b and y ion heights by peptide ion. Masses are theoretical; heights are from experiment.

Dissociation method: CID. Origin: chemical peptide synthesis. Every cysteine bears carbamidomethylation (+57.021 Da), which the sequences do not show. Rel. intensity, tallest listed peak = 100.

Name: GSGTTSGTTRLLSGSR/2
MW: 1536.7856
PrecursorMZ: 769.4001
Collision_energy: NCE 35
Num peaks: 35
262.15 6 y2
303.13 6 b4
319.17 23 y3
404.18 5 b5
406.20 62 y4
445.26 17 y8(2+)
453.72 1 b10(2+)
491.21 5 b6
495.79 26 y9(2+)
510.26 8 b11(2+)
519.29 54 y5
524.30 29 y10(2+)
548.23 5 b7
567.81 24 y11(2+)
610.32 9 b13(2+)
618.34 34 y12(2+)
632.37 100 y6
668.86 30 y13(2+)
682.34 11 b15(2+)
697.37 91 y14(2+)
740.89 51 y15(2+)
750.33 3 b9
788.47 6 y7
889.52 8 y8
906.43 57 b10
990.57 5 y9
1019.51 30 b11
1047.59 10 y10
1132.60 93 b12
1134.62 17 y11
1219.63 47 b13
1235.67 4 y12
1276.65 13 b14
1336.72 10 y13
1363.68 58 b15

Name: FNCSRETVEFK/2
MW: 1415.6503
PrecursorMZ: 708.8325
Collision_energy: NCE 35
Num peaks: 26
262.12 5 b2
294.18 29 y2
333.14 1 b5(2+)
397.67 1 b6(2+)
422.15 2 b3
423.22 7 y3
448.19 2 b7(2+)
498.26 3 y8(2+)
509.18 2 b4
522.29 7 y4
562.25 8 b9(2+)
578.28 7 y9(2+)
623.34 11 y5
635.30 11 y10(2+)
635.78 11 b10(2+)
665.28 13 b5
752.38 1 y6
794.33 12 b6
895.37 10 b7
908.48 1 y7
994.44 26 b8
995.52 19 y8
1123.48 100 b9
1155.55 8 y9
1269.59 2 y10
1270.55 26 b10

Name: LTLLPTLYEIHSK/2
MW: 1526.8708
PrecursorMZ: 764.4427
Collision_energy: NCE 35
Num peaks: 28
215.14 1 b2
234.14 1 y2
328.22 8 b3
371.20 2 y3
441.31 8 b4
445.24 1 y7(2+)
484.29 3 y4
538.36 1 b5
544.29 7 y9(2+)
600.83 6 y10(2+)
613.33 3 y5
639.41 1 b6
647.87 1 b11(2+)
657.38 9 y11(2+)
691.39 1 b12(2+)
707.90 21 y12(2+)
752.49 2 b7
776.39 8 y6
889.48 2 y7
915.55 1 b8
990.53 2 y8
1044.60 1 b9
1087.58 100 y9
1157.68 1 b10
1200.66 5 y10
1294.74 2 b11
1313.75 2 y11
1381.77 2 b12

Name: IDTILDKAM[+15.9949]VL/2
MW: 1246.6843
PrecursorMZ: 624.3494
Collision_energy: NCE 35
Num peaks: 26
229.12 6 b2
231.17 15 y2
289.17 1 y5(2+)
330.17 13 b3
378.21 4 y3
400.23 1 b7(2+)
403.23 1 y7(2+)
435.75 3 b8(2+)
443.25 22 b4
449.24 5 y4
509.27 26 b9(2+)
510.29 18 y9(2+)
556.33 16 b5
558.80 100 b10(2+)
567.81 8 y10(2+)
577.34 12 y5
671.36 15 b6
692.36 39 y6
799.46 5 b7
805.45 54 y7
870.49 7 b8
918.53 9 y8
1017.53 44 b9
1019.58 11 y9
1116.60 6 b10
1134.61 2 y10

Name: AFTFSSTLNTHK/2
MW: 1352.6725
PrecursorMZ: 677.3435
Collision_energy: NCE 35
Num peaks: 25
219.11 5 b2
284.17 4 y2
320.16 16 b3
357.20 1 y6(2+)
385.22 7 y3
400.72 1 y7(2+)
444.23 6 y8(2+)
467.23 2 b4
499.26 23 y4
517.77 27 y9(2+)
554.26 5 b5
568.29 100 y10(2+)
604.29 1 b11(2+)
612.35 18 y5
641.82 14 y11(2+)
713.39 23 y6
742.34 1 b7
800.43 53 y7
855.42 2 b8
887.46 95 y8
969.47 2 b9
1034.53 40 y9
1070.52 3 b10
1135.57 28 y10
1207.57 11 b11

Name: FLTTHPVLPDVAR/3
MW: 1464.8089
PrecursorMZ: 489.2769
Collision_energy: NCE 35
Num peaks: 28
173.12 1 y3(2+)
175.12 1 y1
246.16 1 y2
261.16 10 b2
279.16 1 y5(2+)
345.22 1 y3
349.19 1 b6(2+)
362.21 1 b3
385.23 1 y7(2+)
398.72 1 b7(2+)
455.26 2 b8(2+)
460.25 1 y4
463.26 1 b4
502.29 1 y9(2+)
503.79 1 b9(2+)
557.30 4 y5
561.30 1 b10(2+)
600.31 1 b5
603.34 100 y11(2+)
610.84 1 b11(2+)
646.36 1 b12(2+)
659.88 5 y12(2+)
697.37 1 b6
796.44 1 b7
866.51 1 y8
909.52 1 b8
1003.57 1 y9
1121.60 1 b10

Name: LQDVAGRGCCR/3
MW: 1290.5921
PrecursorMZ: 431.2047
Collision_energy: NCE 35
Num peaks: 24
168.08 1 y2(2+)
175.12 1 y1
242.15 8 b2
248.09 1 y3(2+)
276.60 1 y4(2+)
335.15 1 y2
354.66 1 y5(2+)
357.18 2 b3
370.71 1 b7(2+)
383.17 3 y6(2+)
399.22 2 b8(2+)
418.68 7 y7(2+)
456.25 1 b4
468.22 6 y8(2+)
479.23 1 b9(2+)
525.73 100 y9(2+)
552.20 2 y4
559.25 1 b10(2+)
584.30 1 b6
589.76 15 y10(2+)
708.30 1 y5
740.40 1 b7
765.32 1 y6
797.43 1 b8

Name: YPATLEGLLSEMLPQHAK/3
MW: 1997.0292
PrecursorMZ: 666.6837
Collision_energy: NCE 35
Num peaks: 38
218.15 2 y2
242.14 1 y4(2+)
261.12 6 b2
290.66 8 y5(2+)
332.16 4 b3
347.21 3 y6(2+)
355.21 4 y3
412.73 5 y7(2+)
433.21 3 b4
477.25 3 y8(2+)
483.27 2 y4
520.76 10 y9(2+)
546.29 3 b5
577.31 5 y10(2+)
580.32 100 y5
675.33 3 b6
693.40 20 y6
726.88 7 y13(2+)
732.36 2 b7
783.42 16 y14(2+)
824.44 17 y7
833.95 22 y15(2+)
845.44 15 b8
869.46 57 y16(2+)
890.95 7 b16(2+)
917.99 20 y17(2+)
926.47 8 b17(2+)
953.49 7 y8
958.52 13 b9
1040.52 11 y9
1045.56 2 b10
1153.60 1 y10
1174.60 15 b11
1266.69 1 y11
1305.64 11 b12
1323.71 1 y12
1418.72 3 b13
1643.83 1 b15

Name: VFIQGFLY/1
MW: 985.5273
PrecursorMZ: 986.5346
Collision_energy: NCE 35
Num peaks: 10
295.17 2 y2
360.23 2 b3
442.23 1 y3
488.29 2 b4
545.31 6 b5
627.31 6 y5
692.38 30 b6
740.40 11 y6
805.46 100 b7
887.47 3 y7

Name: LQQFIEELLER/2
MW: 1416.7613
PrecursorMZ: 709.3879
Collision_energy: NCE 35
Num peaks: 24
242.15 24 b2
304.16 24 y2
330.19 1 y5(2+)
370.21 19 b3
394.71 1 y6(2+)
417.25 31 y3
451.25 1 y7(2+)
517.28 19 b4
524.79 1 y8(2+)
530.33 21 y4
588.82 18 y9(2+)
630.36 34 b5
652.85 10 y10(2+)
659.37 27 y5
759.40 12 b6
788.41 76 y6
888.45 10 b7
901.50 47 y7
1001.53 21 b8
1048.57 63 y8
1114.61 21 b9
1176.63 100 y9
1243.66 9 b10
1304.68 1 y10

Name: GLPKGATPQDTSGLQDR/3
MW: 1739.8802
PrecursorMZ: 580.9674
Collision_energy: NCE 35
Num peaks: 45
171.11 2 b2
175.12 2 y1
227.14 1 b5(2+)
262.66 1 b6(2+)
266.15 1 y4(2+)
268.17 1 b3
290.15 9 y2
294.66 1 y5(2+)
313.19 1 b7(2+)
338.17 3 y6(2+)
361.71 1 b8(2+)
388.70 10 y7(2+)
396.26 2 b4
418.20 29 y3
425.74 12 b9(2+)
446.21 4 y8(2+)
453.28 1 b5
483.26 13 b10(2+)
510.24 1 y9(2+)
524.32 100 b6
531.29 19 y4
533.78 41 b11(2+)
558.77 53 y10(2+)
588.31 76 y5
605.81 16 b13(2+)
609.29 10 y11(2+)
625.37 32 b7
644.81 2 y12(2+)
662.35 34 b14(2+)
673.32 3 y13(2+)
675.34 44 y6
722.42 1 b8
726.38 19 b15(2+)
737.37 1 y14(2+)
776.39 30 y7
783.89 6 b16(2+)
785.89 51 y15(2+)
842.44 1 y16(2+)
850.48 7 b9
891.42 22 y8
965.51 5 b10
1019.48 1 y9
1066.55 1 b11
1153.58 1 b12
1210.61 1 b13

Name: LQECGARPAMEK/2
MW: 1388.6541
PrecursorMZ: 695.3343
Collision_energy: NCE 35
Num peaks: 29
242.15 15 b2
276.16 7 y2
366.20 1 y6(2+)
371.19 9 b3
407.20 11 y3
408.20 3 b7(2+)
430.23 2 y8(2+)
456.72 1 b8(2+)
478.23 2 y4
492.24 4 b9(2+)
510.24 14 y9(2+)
531.22 6 b4
557.76 11 b10(2+)
575.29 100 y5
588.24 2 b5
622.28 10 b11(2+)
638.79 32 y11(2+)
659.28 8 b6
731.39 24 y6
802.42 8 y7
815.38 81 b7
859.45 35 y8
912.44 2 b8
983.47 17 b9
1019.48 49 y9
1114.51 36 b10
1148.52 76 y10
1243.56 42 b11
1276.58 1 y11

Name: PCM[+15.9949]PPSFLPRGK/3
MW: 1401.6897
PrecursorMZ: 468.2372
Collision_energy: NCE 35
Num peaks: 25
147.11 1 y1
204.13 1 y2
229.15 8 y4(2+)
258.09 8 b2
285.69 11 y5(2+)
359.22 6 y6(2+)
360.24 2 y3
405.13 8 b3
451.27 7 y8(2+)
457.29 100 y4
499.79 12 y9(2+)
502.18 7 b4
570.37 21 y5
573.31 19 y10(2+)
599.23 1 b5
600.29 1 b10(2+)
628.80 2 b11(2+)
653.33 14 y11(2+)
686.26 10 b6
717.44 9 y6
804.47 4 y7
833.33 28 b7
901.53 1 y8
946.42 2 b8
998.58 1 y9

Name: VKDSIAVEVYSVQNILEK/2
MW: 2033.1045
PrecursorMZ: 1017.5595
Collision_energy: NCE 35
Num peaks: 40
343.20 6 b3
389.24 8 y3
430.23 2 b4
471.27 2 b9(2+)
502.32 3 y4
543.31 14 b5
547.30 1 y9(2+)
596.32 5 b11(2+)
596.83 5 y10(2+)
614.35 16 b6
616.37 12 y5
645.85 1 b12(2+)
713.42 35 b7
744.43 20 y6
746.41 6 y13(2+)
823.44 4 b15(2+)
842.46 29 b8
843.49 32 y7
846.46 1 y15(2+)
879.99 2 b16(2+)
930.53 66 y8
941.53 51 b9
944.51 6 b17(2+)
968.03 9 y17(2+)
1093.59 92 y9
1104.59 39 b10
1191.63 13 b11
1192.66 63 y10
1290.69 18 b12
1321.70 100 y11
1418.75 14 b13
1420.77 48 y12
1491.81 60 y13
1532.80 4 b14
1604.89 5 y14
1645.88 17 b15
1691.92 10 y15
1758.96 6 b16
1806.95 8 y16
1888.01 3 b17